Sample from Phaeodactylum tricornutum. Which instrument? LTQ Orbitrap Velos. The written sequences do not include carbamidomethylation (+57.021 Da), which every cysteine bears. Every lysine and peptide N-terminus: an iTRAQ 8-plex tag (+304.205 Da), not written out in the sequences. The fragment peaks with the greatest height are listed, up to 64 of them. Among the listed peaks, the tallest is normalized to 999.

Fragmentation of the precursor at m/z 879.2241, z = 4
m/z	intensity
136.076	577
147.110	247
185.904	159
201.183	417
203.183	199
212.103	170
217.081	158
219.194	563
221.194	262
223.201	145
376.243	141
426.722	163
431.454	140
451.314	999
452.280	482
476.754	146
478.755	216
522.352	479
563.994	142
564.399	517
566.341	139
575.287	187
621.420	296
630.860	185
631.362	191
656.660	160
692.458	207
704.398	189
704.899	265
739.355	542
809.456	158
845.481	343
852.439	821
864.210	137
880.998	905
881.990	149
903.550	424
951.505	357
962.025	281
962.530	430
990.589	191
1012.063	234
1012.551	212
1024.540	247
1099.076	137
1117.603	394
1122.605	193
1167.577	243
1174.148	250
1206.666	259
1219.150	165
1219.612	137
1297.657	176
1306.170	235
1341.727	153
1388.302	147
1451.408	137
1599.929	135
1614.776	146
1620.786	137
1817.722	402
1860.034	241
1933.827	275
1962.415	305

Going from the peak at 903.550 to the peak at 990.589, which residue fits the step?
gap=87.039; residue=serine (S); residue mass=87.032

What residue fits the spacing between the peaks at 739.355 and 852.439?
Difference 113.084, in line with leucine or isoleucine (L/I) (residue mass 113.084).

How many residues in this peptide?
It contains 23 residues.

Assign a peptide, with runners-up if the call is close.
AM(ox)TDLVSELGYDKFLESSPNQLK
Match confidence: 99%

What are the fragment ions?
136.076 immonium Y; 212.103 PN internal; 217.081 TD internal; 376.243 b_1; 451.314 y_1; 452.280 y_5++; 564.399 y_2; 692.458 y_3; 739.355 b_4; 852.439 b_5; 903.550 y_5; 951.505 b_6; 990.589 y_6; 1024.540 b_13++; 1117.603 y_14++; 1167.577 b_8; 1174.148 y_15++; 1206.666 y_8; 1219.150 b_16++; 1297.657 b_18-NH3++; 1306.170 b_18++

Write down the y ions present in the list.
y1, y2, y3, y5, y6, y8, y14 and y15.

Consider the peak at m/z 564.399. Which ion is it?
What appears at m/z 564.399 is y_2, namely the last 2 residues (LK), charge 1+.

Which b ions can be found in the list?
b1, b4, b5, b6, b8, b13, b16 and b18.

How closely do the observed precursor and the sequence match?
-4.8 ppm, based on a calculated m/z of 879.2283.